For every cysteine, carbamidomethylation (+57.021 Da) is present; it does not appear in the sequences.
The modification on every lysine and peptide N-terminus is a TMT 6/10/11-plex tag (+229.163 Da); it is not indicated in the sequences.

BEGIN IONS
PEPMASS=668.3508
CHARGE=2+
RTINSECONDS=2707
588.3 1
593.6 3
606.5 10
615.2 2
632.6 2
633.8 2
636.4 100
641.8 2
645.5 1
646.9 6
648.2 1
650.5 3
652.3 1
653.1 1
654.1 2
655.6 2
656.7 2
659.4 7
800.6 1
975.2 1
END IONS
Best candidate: LEM[+15.9949]EQVWR
Estimated confidence: fairly confident
Close rivals: none
Elemental formula: C56[13C]4H95N14[15N]O17S
Precursor mass error: +1.1 ppm
Intensity explained: 5%
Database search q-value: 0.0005
Observed mass: 1334.687 Da
Fragment ions: precursor-H2O^2 = 659.4

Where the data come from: The specimen is from Homo sapiens. Experimental condition: run type: fraction series; material: hiPSC-derived pancreatic endocrine cells and adult pancreatic islets (mixed in TMT pool); extract: basic pH reversed-phase peptide fraction. The digesting enzyme was trypsin. Fragmentation by CID; spectra measured on Orbitrap Fusion. Fragment m/z values are accurate only to about 0.5.